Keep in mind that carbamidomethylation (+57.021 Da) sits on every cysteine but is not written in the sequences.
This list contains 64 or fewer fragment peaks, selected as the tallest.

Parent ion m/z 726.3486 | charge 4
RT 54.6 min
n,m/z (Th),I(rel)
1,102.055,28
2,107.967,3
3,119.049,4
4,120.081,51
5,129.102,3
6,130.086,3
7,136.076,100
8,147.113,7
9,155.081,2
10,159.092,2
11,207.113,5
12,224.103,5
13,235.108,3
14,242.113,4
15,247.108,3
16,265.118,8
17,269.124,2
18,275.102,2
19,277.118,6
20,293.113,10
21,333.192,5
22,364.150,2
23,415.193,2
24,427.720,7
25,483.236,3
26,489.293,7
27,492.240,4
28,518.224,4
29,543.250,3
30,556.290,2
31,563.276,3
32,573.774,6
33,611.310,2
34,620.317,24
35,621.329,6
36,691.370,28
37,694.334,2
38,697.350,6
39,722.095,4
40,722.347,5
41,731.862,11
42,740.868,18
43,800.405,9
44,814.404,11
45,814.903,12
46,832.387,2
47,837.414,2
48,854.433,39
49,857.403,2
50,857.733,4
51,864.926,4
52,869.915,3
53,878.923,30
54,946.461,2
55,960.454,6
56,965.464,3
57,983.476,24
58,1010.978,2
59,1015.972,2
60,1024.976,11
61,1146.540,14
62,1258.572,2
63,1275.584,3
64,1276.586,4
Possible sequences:
1. EREQPPRFAQPGSFEYEYAMRWK - 99%
Bonds covered: 14 of 22
Taxon: Homo sapiens
Precursor neutral mass: 2901.365 Da
Peak labels:
147.113  y1
333.192  y2
489.293  y3
691.370  y5
854.433  y6
427.720  y6(2+)
983.476  y7
492.240  y7(2+)
1146.540  y8
573.774  y8(2+)
1275.584  y9
832.387  y13(2+)
415.193  b3
543.250  b4
556.290  b9(2+)
620.317  b10(2+)
697.350  b12(2+)
740.868  b13(2+)
814.404  b14(2+)
878.923  b15(2+)
960.454  b16(2+)
1024.976  b17(2+)
857.403  b21(3+)
129.102  y1-H2O
130.086  y1-NH3
837.414  y6-NH3
965.464  y7-H2O
483.236  y7-H2O(2+)
269.124  b2-NH3
611.310  b10-H2O(2+)
731.862  b13-H2O(2+)
869.915  b15-H2O(2+)
1015.972  b17-H2O(2+)
1276.586  b21-H2O(2+)
102.055  a1
722.095  precursor-NH3(4+)
155.081  internal-PG
207.113  internal-SF-CO
224.103  internal-PGS-H2O
235.108  internal-SF
242.113  internal-PGS
265.118  internal-EY-CO
275.102  internal-EY-H2O
277.118  internal-FE
293.113  internal-EY
364.150  internal-SFE
518.224  internal-PGSFE
120.081  imm(F)
136.076  imm(Y)
159.092  imm(W)
722.347  precursor-NH3(4+) iso1
814.903  b14(2+) iso1
857.733  b21(3+) iso1

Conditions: The sample was obtained from Homo sapiens. The study develops a proteomic method to map SUMO2 modification sites on a proteome-wide scale. Human cells expressing 6His-tagged SUMO2 with a T90K mutation were used; SUMO2-conjugated proteins were purified and digested, and diGly-lysine remnant peptides were immunoprecipitated and analysed by LC-MS/MS, with heat shock among the conditions. Sample details: material: cells; method: Q Exactive LC-MS/MS. Fragmentation was done with HCD.